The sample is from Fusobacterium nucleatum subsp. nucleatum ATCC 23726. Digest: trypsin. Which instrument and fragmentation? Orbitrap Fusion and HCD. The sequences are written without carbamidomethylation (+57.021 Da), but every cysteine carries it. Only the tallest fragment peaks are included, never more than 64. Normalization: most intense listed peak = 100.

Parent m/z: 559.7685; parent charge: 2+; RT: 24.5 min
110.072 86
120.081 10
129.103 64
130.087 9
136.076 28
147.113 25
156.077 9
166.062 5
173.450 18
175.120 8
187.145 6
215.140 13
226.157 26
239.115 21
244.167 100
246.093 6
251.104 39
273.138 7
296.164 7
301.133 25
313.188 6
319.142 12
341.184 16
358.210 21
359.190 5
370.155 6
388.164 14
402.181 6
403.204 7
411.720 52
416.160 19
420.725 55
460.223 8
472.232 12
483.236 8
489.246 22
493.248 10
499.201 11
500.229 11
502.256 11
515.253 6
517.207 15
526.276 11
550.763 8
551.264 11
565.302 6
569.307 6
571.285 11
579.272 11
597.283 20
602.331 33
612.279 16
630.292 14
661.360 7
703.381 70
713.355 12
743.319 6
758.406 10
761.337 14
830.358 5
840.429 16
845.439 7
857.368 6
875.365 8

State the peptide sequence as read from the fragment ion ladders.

The precursor at m/z 559.7685 with charge 2+ has a neutral mass of 1117.522 Da.

The y series goes from the C-terminus, and its starting value is water plus a proton (19.018):
y1 147.113: +128.095 = K
y2 244.167: +97.054 = P
y3 358.210: +114.043 = N
y4 489.246: +131.036 = M
y5 602.331: +113.085 = L/I
y6 703.381: +101.050 = T
y7 840.429: +137.048 = H
Final y -> MH+: 278.10 = maybe D + Y, or F + M; order not shown

Here is the b series, read from the N-terminus and starting from a proton (1.007):
b? 416.160: +415.153 = a stretch that the mass alone does not identify
b? 517.207: +101.047 = T
b? 630.292: +113.085 = L/I
b? 761.337: +131.045 = M
b? 875.365: +114.028 = N
The whole peptide (MH+ - H2O) lies 225.15 above the last b ion, matching maybe K + P; order not shown

Result: (278.10 Da)HTLMNPK, incomplete where a mass is shown. L stands for leucine or isoleucine, which have the same mass.

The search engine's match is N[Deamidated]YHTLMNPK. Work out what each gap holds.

N[Deamidated]Y weighs 278.090, for the gap of 278.10.
The whole peptide comes to 1117.523 Da, against 1117.522 measured.

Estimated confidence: 99%
Fragment matches: 110.072 -> immonium H, 129.103 -> y1-H2O, 130.087 -> y1-NH3, 136.076 -> immonium Y, 147.113 -> y1, 187.145 -> TL-CO internal, 215.140 -> TL internal, 226.157 -> y2-H2O, 239.115 -> HT internal, 244.167 -> y2, 246.093 -> MN internal, 251.104 -> a2, 273.138 -> YH-CO internal, 301.133 -> YH internal, 341.184 -> y3-NH3, 358.210 -> y3, 388.164 -> a3, 402.181 -> YHT internal, 411.720 -> y7-H2O^2+, 416.160 -> b3, 420.725 -> y7^2+, 460.223 -> TLMN internal, 472.232 -> y4-NH3, 489.246 -> y4, 493.248 -> y8-H2O^2+, 499.201 -> b4-H2O, 502.256 -> y8^2+, 517.207 -> b4, 550.763 -> p-H2O^2+, 551.264 -> p-NH3^2+, 602.331 -> y5, 612.279 -> b5-H2O, 630.292 -> b5, 703.381 -> y6, 743.319 -> b6-H2O, 761.337 -> b6, 840.429 -> y7, 857.368 -> b7-H2O, 875.365 -> b7